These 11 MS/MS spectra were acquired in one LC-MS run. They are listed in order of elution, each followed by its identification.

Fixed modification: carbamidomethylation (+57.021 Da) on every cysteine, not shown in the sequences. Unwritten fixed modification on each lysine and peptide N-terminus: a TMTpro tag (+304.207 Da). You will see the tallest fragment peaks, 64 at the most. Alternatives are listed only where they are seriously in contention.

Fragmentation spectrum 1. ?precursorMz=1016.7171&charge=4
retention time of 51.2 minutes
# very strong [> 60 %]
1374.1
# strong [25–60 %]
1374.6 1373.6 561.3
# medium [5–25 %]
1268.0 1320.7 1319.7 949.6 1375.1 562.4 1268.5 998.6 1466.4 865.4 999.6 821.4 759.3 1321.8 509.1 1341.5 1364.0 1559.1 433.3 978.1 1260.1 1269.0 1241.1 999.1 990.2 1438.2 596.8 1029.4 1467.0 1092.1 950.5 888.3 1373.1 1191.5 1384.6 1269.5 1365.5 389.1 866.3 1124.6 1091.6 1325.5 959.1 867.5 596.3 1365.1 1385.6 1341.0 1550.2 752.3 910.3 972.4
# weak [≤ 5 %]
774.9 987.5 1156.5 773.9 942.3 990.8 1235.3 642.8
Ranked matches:
1) QGAPYQGQGQPNPQQYGGGGGGQYGGGGQYGGGGQYGGGR - 90%
Calculated monoisotopic mass: 4062.8303 Da; Error: +2.2 ppm; Protein: Yip1 domain-containing protein (KY5_4220c, A0A291QCD6); Position in protein: 51-90; Protein's organism: Streptomyces formicae; Order not shown by the fragments: G2-A3, P4-Y5, G7-G9, P11-N12, P13-Y24, Q29-Y30, G31-Q35, Y36-R40
Peaks accounted for: 433.3 -> b1; 509.1 -> y5; 561.3 -> b3; 562.4 -> b3 M+1; 821.4 -> b5; 865.4 -> y10; 866.3 -> y10 M+1; 949.6 -> b6; 950.5 -> b6 M+1; 1156.5 -> y12; 1191.5 -> b9; 1268.0 -> y28(2+); 1319.7 -> b10; 1373.6 -> y30(2+); 1384.6 -> y16; 1385.6 -> y16 M+1

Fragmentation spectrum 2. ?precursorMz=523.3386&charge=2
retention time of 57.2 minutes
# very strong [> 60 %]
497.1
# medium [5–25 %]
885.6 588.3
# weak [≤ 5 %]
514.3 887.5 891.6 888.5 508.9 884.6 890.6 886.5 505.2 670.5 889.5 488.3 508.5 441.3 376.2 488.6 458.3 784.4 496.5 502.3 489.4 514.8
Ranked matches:
1) ALVPVSR - 90%
Calculated monoisotopic mass: 1044.6616 Da; Error: +1.0 ppm; Order not shown by the fragments: A1-V3, P4-R7
Peaks accounted for: 514.3 -> precursor-H2O(2+); 588.3 -> b3

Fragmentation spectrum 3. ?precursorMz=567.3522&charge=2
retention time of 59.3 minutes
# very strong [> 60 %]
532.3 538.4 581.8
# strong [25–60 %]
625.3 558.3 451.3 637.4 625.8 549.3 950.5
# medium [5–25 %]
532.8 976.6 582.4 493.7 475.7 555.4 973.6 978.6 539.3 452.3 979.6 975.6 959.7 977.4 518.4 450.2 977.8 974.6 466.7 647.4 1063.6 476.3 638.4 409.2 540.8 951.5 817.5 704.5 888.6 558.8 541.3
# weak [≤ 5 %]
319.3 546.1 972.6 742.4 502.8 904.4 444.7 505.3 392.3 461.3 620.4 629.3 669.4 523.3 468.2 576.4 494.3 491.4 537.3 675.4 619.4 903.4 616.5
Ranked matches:
1) SLAAGLAAR - 90%
Calculated monoisotopic mass: 1132.6889 Da; Error: +0.8 ppm; Protein: D-inositol 3-phosphate glycosyltransferase (KY5_1679c, A0A291Q5D6); Position in protein: 34-42; Protein's organism: Streptomyces formicae; Order not shown by the fragments: none
Peaks accounted for: 392.3 -> b1; 505.3 -> b2; 541.3 -> y6-NH3; 576.4 -> b3; 619.4 -> a4; 647.4 -> b4; 704.5 -> b5; 742.4 -> y8; 817.5 -> b6; 888.6 -> b7; 959.7 -> b8

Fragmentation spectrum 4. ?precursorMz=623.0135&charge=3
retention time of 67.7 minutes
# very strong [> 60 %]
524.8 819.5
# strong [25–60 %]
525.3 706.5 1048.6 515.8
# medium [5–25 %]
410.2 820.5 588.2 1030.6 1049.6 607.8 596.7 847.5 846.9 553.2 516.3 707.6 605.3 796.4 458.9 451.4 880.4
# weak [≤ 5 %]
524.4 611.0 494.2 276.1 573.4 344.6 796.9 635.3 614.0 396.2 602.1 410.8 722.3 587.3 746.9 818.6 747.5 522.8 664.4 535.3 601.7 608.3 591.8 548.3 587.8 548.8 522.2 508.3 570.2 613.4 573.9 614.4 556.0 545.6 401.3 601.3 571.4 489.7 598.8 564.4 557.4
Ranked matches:
1) LSGSGIPAGTSLM[Oxidation]VTR - 90%
Calculated monoisotopic mass: 1866.0205 Da; Error: -1.0 ppm; Protein: Ig-like domain repeat protein (KY5_3740, A0A291QB17); Position in protein: 374-389; Protein's organism: Streptomyces formicae; Order not shown by the fragments: L1-G5, P7-A8, G9-T10, M13-V14, T15-R16
Peaks accounted for: 276.1 -> y2; 410.2 -> b6(2+); 515.8 -> y10-H2O(2+); 522.2 -> y4; 524.8 -> y10(2+); 607.8 -> b11-H2O(2+); 635.3 -> y5; 706.5 -> b5; 707.6 -> b5 M+1; 722.3 -> y6; 819.5 -> b6; 820.5 -> b6 M+1; 880.4 -> y8; 1030.6 -> y10-H2O; 1048.6 -> y10; 1049.6 -> y10 M+1

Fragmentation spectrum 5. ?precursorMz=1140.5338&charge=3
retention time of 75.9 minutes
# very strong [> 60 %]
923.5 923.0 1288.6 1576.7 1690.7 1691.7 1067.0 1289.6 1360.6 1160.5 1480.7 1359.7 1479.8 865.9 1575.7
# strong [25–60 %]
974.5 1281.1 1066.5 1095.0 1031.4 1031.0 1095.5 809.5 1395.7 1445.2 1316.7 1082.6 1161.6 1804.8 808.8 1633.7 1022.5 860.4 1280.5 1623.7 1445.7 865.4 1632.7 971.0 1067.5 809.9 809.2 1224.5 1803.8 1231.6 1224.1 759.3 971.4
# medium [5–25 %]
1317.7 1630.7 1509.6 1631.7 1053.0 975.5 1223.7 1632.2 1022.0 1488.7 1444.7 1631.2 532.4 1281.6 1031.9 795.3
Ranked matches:
1) FQTSANESFYHIDSEAGAWNTGAVENNR - 99%
Calculated monoisotopic mass: 3418.5775 Da; Error: +0.6 ppm; Protein: Glutamine synthetase (KY5_2186, A0A291Q6Z0); Position in protein: 141-168; Protein's organism: Streptomyces formicae; Order not shown by the fragments: F1-E7, S8-F9, G22-V24
Peaks accounted for: 532.4 -> y4; 759.3 -> y7; 808.8 -> b11(2+); 860.4 -> y8; 865.9 -> b12(2+); 923.0 -> b13(2+); 971.0 -> y18(2+); 974.5 -> y9; 975.5 -> y9 M+1; 1022.0 -> b15-H2O(2+); 1031.4 -> b15(2+); 1053.0 -> y19(2+); 1066.5 -> b16(2+); 1082.6 -> b7; 1095.0 -> b17(2+); 1160.5 -> y10; 1161.6 -> y10 M+1; 1223.7 -> b19(2+); 1231.6 -> y11; 1280.5 -> b20(2+); 1288.6 -> y12; 1289.6 -> y12 M+1; 1316.7 -> b9; 1317.7 -> b9 M+1; 1359.7 -> y13; 1360.6 -> y13 M+1; 1444.7 -> b24(2+); 1479.8 -> b10; 1480.7 -> b10 M+1; 1488.7 -> y14; 1509.6 -> b25(2+); 1575.7 -> y15; 1623.7 -> b27(2+); 1690.7 -> y16; 1691.7 -> y16 M+1; 1803.8 -> y17

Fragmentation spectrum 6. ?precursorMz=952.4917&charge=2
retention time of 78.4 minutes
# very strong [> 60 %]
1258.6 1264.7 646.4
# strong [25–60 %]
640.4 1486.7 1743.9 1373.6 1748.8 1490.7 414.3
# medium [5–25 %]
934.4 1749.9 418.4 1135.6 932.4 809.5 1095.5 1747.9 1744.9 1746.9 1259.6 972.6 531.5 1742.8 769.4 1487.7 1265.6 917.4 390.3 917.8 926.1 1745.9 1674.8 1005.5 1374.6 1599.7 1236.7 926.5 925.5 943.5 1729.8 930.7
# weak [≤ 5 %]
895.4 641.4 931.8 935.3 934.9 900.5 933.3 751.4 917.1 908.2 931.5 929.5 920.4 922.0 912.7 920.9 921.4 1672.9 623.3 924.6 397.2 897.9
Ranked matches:
1) LIDYYYEPEPAAR - 99%
Calculated monoisotopic mass: 1902.9688 Da; Error: +0.0 ppm; Protein: Putrescine ABC transporter putrescine-binding protein PotF (KY5_5823, A0A291QGL0); Position in protein: 340-352; Protein's organism: Streptomyces formicae; Order not shown by the fragments: P8-E9, P10-A12
Peaks accounted for: 390.3 -> a1; 397.2 -> y4-NH3; 414.3 -> y4; 418.4 -> b1; 531.5 -> b2; 623.3 -> y6-NH3; 640.4 -> y6; 641.4 -> y6 M+1; 646.4 -> b3; 751.4 -> y7-H2O; 769.4 -> y7; 809.5 -> b4; 932.4 -> y8; 933.3 -> y8 M+1; 943.5 -> precursor-H2O(2+); 972.6 -> b5; 1095.5 -> y9; 1135.6 -> b6; 1236.7 -> a7; 1258.6 -> y10; 1259.6 -> y10 M+1; 1264.7 -> b7; 1265.6 -> b7 M+1; 1373.6 -> y11; 1374.6 -> y11 M+1; 1486.7 -> y12; 1487.7 -> y12 M+1; 1490.7 -> b9; 1729.8 -> b12

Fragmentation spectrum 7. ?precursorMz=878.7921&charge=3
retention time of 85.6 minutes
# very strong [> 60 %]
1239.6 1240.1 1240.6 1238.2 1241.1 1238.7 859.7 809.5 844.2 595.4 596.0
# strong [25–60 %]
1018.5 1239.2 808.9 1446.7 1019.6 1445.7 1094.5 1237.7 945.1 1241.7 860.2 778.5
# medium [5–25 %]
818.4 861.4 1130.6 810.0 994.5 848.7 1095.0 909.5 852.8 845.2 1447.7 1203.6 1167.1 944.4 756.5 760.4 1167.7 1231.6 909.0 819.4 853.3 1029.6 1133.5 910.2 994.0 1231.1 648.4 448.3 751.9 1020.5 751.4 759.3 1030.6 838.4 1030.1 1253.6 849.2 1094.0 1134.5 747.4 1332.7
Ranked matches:
1) AAAVRPGFDLAQDAEAVAEICR - 99%
Calculated monoisotopic mass: 2633.3556 Da; Error: -0.4 ppm; Protein: Signal transduction response regulator / Tetratricopeptide repeat-containing protein (KY5_3854c, A0A291QB55); Position in protein: 490-511; Protein's organism: Streptomyces formicae; Order not shown by the fragments: A1-A2, A3-D9, A11-Q12, A14-E15, I20-C21
Peaks accounted for: 448.3 -> y3; 595.4 -> b9(2+); 648.4 -> y5; 747.4 -> y6; 751.4 -> b12(2+); 756.5 -> b5-NH3; 808.9 -> b13(2+); 818.4 -> y7; 819.4 -> y7 M+1; 909.0 -> b15(2+); 944.4 -> b16(2+); 994.5 -> b17(2+); 1018.5 -> y9; 1019.6 -> y9 M+1; 1029.6 -> b18(2+); 1094.0 -> b19(2+); 1095.0 -> y20(2+); 1133.5 -> y10; 1134.5 -> y10 M+1; 1231.1 -> b21(2+); 1332.7 -> y12; 1445.7 -> y13

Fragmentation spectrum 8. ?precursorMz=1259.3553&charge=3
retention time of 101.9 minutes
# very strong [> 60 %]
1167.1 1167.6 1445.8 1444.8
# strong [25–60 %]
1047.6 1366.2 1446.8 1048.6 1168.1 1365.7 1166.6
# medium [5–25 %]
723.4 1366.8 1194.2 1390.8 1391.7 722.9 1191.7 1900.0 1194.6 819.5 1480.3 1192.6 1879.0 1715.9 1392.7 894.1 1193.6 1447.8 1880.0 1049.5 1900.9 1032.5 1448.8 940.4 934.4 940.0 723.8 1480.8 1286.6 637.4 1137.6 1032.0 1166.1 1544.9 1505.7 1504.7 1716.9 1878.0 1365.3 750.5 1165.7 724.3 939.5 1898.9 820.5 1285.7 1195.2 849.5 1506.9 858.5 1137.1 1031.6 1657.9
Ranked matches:
1) DSQAIDLPM[Oxidation]VGGPIAIGYNVPGVDNLVLDAK - 90%
Calculated monoisotopic mass: 3775.0363 Da; Error: +2.1 ppm; Protein: Phosphate-binding protein (KY5_3809, A0A291QBG6); Position in protein: 127-157; Protein's organism: Streptomyces formicae; Order not shown by the fragments: D1-I5, P8-V10, P13-I14, A15-I16, G17-Y18, N19-V20, P21-V23, D24-L26, D29-K31
Peaks accounted for: 637.4 -> y3; 722.9 -> y11(2+); 750.5 -> y4; 819.5 -> b5; 820.5 -> b5 M+1; 849.5 -> y5; 934.4 -> b6; 940.0 -> y15(2+); 1031.6 -> y17(2+); 1047.6 -> b7; 1048.6 -> b7 M+1; 1167.1 -> b20(2+); 1191.7 -> y8; 1192.6 -> y8 M+1; 1194.2 -> y21(2+); 1365.7 -> y24(2+); 1390.8 -> b10; 1391.7 -> b10 M+1; 1444.8 -> y11; 1504.7 -> b12; 1657.9 -> y13; 1878.0 -> y15; 1898.9 -> b16

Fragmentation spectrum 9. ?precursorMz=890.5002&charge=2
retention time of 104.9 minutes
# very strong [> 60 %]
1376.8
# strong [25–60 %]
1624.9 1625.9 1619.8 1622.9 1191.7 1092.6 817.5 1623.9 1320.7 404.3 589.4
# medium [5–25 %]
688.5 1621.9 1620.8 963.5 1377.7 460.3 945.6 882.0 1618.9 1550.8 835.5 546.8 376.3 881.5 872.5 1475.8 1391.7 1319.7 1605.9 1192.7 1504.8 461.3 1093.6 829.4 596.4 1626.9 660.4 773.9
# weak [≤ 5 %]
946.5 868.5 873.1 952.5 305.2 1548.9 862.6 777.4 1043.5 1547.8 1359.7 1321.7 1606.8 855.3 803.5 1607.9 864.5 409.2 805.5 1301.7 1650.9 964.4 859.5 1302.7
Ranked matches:
1) VGQVEQFVEALTR - 99%
Calculated monoisotopic mass: 1778.9851 Da; Error: +0.4 ppm; Protein: Putative two-component system response regulator (KY5_2981c, A0A291Q8G9); Position in protein: 102-114; Protein's organism: Streptomyces formicae; Order not shown by the fragments: F7-E9
Peaks accounted for: 376.3 -> a1; 404.3 -> b1; 460.3 -> y4; 546.8 -> y9(2+); 589.4 -> y5 or b3; 596.4 -> y10(2+); 688.5 -> b4 or y6; 817.5 -> b5; 835.5 -> y7; 881.5 -> precursor-H2O(2+); 945.6 -> b6; 963.5 -> y8; 964.4 -> y8 M+1; 1092.6 -> y9; 1093.6 -> y9 M+1; 1191.7 -> y10; 1192.7 -> y10 M+1; 1301.7 -> y11-H2O; 1319.7 -> y11; 1320.7 -> b9; 1321.7 -> b9 M+1; 1359.7 -> y12-NH3; 1376.8 -> y12; 1377.7 -> y12 M+1; 1391.7 -> b10; 1504.8 -> b11; 1605.9 -> b12; 1606.8 -> b12 M+1

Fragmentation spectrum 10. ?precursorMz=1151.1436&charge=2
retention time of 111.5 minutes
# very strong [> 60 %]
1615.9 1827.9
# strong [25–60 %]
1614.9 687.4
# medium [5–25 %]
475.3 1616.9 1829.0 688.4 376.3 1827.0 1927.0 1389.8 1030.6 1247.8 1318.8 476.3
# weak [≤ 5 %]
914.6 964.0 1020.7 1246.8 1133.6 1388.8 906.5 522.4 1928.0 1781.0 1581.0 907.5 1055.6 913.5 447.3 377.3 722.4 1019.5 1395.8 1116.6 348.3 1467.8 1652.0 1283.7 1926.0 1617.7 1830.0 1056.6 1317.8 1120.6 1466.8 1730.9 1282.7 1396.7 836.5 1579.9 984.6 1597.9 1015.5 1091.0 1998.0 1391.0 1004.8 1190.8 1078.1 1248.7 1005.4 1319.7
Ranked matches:
1) AVPDPEAAGGLLALAEFVTR - 99%
Calculated monoisotopic mass: 2300.2701 Da; Error: +1.1 ppm; Protein: Octaprenyl-diphosphate synthase (KY5_5380, A0A291QFR2); Position in protein: 340-359; Protein's organism: Streptomyces formicae; Order not shown by the fragments: P3-D4, P5-E6, G9-L11, A15-E16, V18-R20
Peaks accounted for: 348.3 -> a1; 376.3 -> b1; 377.3 -> b1 M+1; 447.3 -> a2; 475.3 -> b2; 476.3 -> b2 M+1; 522.4 -> y4; 687.4 -> b4; 688.4 -> b4 M+1; 722.4 -> y6; 906.5 -> y8; 913.5 -> b6; 984.6 -> b7; 1019.5 -> y9; 1055.6 -> b8; 1056.6 -> b8 M+1; 1246.8 -> y12; 1282.7 -> b11; 1388.8 -> y14; 1395.8 -> b12; 1396.7 -> b12 M+1; 1466.8 -> b13; 1467.8 -> b13 M+1; 1579.9 -> b14; 1614.9 -> y16; 1827.0 -> y18; 1927.0 -> b17; 1928.0 -> b17 M+1

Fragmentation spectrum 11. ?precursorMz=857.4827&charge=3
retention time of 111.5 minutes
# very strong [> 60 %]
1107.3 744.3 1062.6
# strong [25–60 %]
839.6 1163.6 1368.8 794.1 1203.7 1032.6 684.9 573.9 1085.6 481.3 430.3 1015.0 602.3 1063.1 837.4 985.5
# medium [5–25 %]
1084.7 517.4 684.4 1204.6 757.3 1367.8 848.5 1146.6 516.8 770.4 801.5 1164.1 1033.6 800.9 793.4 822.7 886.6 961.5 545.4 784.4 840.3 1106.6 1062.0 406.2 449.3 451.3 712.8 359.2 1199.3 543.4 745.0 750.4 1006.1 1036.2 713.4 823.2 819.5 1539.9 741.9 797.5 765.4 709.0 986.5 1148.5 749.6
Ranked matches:
1) ESVEVLAGGGPADVVELTLALAR - 99%
Calculated monoisotopic mass: 2569.4288 Da; Error: -1.0 ppm; Order not shown by the fragments: E1-V5, P11-D13, E16-T18, A22-R23
Peaks accounted for: 359.2 -> y3; 406.2 -> a1; 430.3 -> y4; 481.3 -> b6(2+); 543.4 -> y5; 573.9 -> b9(2+); 602.3 -> b3-H2O or b10(2+); 684.9 -> y13(2+); 712.8 -> y14(2+); 741.9 -> y15(2+); 744.3 -> b13(2+); 770.4 -> y16(2+); 784.4 -> b14-H2O(2+); 793.4 -> b14(2+); 848.5 -> b5; 886.6 -> y8; 961.5 -> b6; 985.5 -> y9; 986.5 -> y9 M+1; 1015.0 -> b18(2+); 1032.6 -> b7; 1033.6 -> b7 M+1; 1084.7 -> y10; 1106.6 -> b20(2+); 1146.6 -> b9; 1163.6 -> b21(2+); 1203.7 -> b10; 1204.6 -> b10 M+1; 1367.8 -> y13

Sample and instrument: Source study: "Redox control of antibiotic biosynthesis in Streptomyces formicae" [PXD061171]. Species of origin: Streptomyces formicae. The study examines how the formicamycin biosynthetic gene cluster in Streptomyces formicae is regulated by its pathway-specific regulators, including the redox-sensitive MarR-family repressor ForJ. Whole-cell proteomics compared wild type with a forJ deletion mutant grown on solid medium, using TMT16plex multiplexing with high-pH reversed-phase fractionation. Experimental condition: material: whole-cell biomass; medium: SFM agar; time: 5 days growth. enzyme=trypsin. Spectra were acquired by CID fragmentation; the instrument was Orbitrap Eclipse. MS2 resolution: low (0.5 m/z tolerance).